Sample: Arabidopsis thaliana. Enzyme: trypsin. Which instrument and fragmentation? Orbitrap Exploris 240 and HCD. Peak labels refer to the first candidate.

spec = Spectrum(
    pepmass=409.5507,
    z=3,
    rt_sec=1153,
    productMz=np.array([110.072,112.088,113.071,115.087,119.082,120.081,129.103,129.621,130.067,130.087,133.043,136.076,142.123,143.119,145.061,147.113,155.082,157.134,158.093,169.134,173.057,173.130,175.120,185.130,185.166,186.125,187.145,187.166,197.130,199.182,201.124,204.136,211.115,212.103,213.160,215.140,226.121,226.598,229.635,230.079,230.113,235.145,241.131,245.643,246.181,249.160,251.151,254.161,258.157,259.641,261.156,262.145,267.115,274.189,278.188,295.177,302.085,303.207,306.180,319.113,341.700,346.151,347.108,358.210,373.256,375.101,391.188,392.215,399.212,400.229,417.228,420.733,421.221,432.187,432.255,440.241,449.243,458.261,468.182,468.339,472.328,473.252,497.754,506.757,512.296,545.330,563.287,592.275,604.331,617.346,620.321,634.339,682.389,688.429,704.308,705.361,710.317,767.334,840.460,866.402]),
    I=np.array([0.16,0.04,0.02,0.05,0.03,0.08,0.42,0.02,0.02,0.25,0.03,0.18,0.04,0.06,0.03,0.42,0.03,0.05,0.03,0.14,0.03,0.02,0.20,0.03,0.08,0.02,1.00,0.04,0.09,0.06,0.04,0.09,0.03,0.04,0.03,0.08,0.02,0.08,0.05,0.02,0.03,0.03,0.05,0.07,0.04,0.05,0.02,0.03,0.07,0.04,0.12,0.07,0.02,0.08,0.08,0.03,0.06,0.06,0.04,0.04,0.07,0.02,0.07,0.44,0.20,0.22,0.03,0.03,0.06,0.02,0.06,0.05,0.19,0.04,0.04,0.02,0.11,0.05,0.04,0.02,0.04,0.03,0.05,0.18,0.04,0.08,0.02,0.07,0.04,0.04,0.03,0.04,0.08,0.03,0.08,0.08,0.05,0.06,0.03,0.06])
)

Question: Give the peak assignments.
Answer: [(187.145, "a2"), (129.103, "y1-H2O"), (147.113, "y1"), (130.087, "y1-NH3"), (506.757, "y10²⁺"), (110.072, "H immonium"), (449.243, "y9²⁺"), (197.130, "b2-H2O"), (682.389, "y6"), (545.330, "y5"), (215.140, "b2"), (341.700, "y6²⁺"), (303.207, "y3"), (420.733, "y8²⁺"), (497.754, "y10-H2O²⁺"), (246.181, "y2"), (840.460, "y8"), (230.079, "DGG internal"), (440.241, "y9-H2O²⁺")]

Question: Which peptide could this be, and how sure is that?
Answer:
* TIDGGTHIEGVK	firm, 99%